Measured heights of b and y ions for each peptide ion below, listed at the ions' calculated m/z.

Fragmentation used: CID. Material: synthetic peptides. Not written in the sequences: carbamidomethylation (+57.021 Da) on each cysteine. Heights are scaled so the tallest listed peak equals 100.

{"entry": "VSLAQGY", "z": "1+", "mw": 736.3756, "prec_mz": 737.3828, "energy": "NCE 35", "mz_values": [300.192, 367.161, 371.229, 438.198, 499.287, 551.282, 556.309, 638.314], "intensity_values": [5, 47, 25, 25, 100, 39, 47, 9], "ann": ["b3", "y3", "b4", "y4", "b5", "y5", "b6", "y6"]}

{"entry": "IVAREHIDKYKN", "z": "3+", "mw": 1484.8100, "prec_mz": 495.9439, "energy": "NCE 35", "mz_values": [213.160, 261.156, 353.703, 390.716, 410.245, 424.219, 459.246, 467.759, 531.806, 552.314, 569.341, 601.817, 613.338, 637.336, 667.341, 677.385, 686.870, 706.399, 780.425, 819.484, 934.510], "intensity_values": [6, 2, 17, 12, 14, 3, 8, 14, 5, 8, 4, 2, 7, 100, 18, 25, 35, 20, 6, 1, 1], "ann": ["b2", "y2", "b6++", "y6++", "b7++", "y3", "y7++", "b8++", "b9++", "y4", "b5", "y9++", "b10++", "y10++", "y5", "b11++", "y11++", "b6", "y6", "b7", "b8"]}

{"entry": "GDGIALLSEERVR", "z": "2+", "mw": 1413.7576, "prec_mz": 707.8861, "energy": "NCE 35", "mz_values": [430.288, 501.291, 559.331, 621.862, 775.406, 888.490, 985.484, 1141.585, 1240.653], "intensity_values": [4, 1, 4, 100, 2, 2, 2, 1, 3], "ann": ["y3", "y8++", "y4", "y11++", "y6", "y7", "b10", "b11", "b12"]}

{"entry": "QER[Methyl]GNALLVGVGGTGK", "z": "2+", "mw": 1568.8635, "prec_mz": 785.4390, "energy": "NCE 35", "mz_values": [305.182, 362.203, 394.237, 419.225, 428.225, 448.751, 485.247, 498.285, 518.293, 526.796, 571.830, 575.315, 576.330, 599.290, 604.841, 633.352, 656.888, 670.327, 674.383, 683.875, 712.386, 721.410, 896.495, 900.551, 971.588, 995.563, 1052.585, 1085.631, 1142.653, 1151.653, 1208.675, 1265.696, 1366.744, 1423.765, 1441.812], "intensity_values": [6, 10, 1, 44, 2, 2, 2, 3, 16, 8, 1, 89, 13, 4, 2, 2, 31, 11, 39, 3, 10, 9, 47, 9, 5, 100, 22, 3, 9, 59, 17, 11, 13, 5, 6], "ann": ["y3", "y4", "y9++", "y5", "b3", "b8++", "b4", "b9++", "y6", "b10++", "y13++", "y7", "b11++", "b5", "b12++", "b13++", "y14++", "b6", "y8", "b14++", "b15++", "y15++", "b8", "y10", "y11", "b9", "b10", "y12", "y13", "b11", "b12", "b13", "b14", "b15", "y15"]}

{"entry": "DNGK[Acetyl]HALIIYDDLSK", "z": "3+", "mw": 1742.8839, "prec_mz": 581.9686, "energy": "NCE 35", "mz_values": [230.077, 234.145, 347.229, 370.677, 389.696, 427.219, 446.238, 457.204, 462.256, 483.761, 502.780, 540.303, 575.821, 577.283, 594.263, 641.825, 644.351, 665.300, 699.338, 729.404, 740.346, 755.880, 757.914, 778.384, 799.396, 853.430, 891.468, 966.514, 1004.552], "intensity_values": [2, 2, 9, 7, 11, 45, 38, 8, 5, 19, 61, 2, 23, 7, 2, 2, 3, 3, 2, 1, 100, 4, 16, 21, 7, 57, 35, 15, 5], "ann": ["b2", "y2", "y3", "y6++", "b7++", "y7++", "b8++", "b4", "y4", "y8++", "b9++", "y9++", "y10++", "y5", "b5", "b11++", "y11++", "b6", "b12++", "y12++", "y6", "b13++", "y13++", "b7", "b14++", "y7", "b8", "y8", "b9"]}

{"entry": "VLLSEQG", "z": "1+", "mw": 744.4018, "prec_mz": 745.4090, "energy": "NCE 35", "mz_values": [326.244, 333.140, 413.276, 420.173, 533.257, 542.318, 670.377], "intensity_values": [6, 5, 5, 22, 35, 52, 100], "ann": ["b3", "y3", "b4", "y4", "y5", "b5", "b6"]}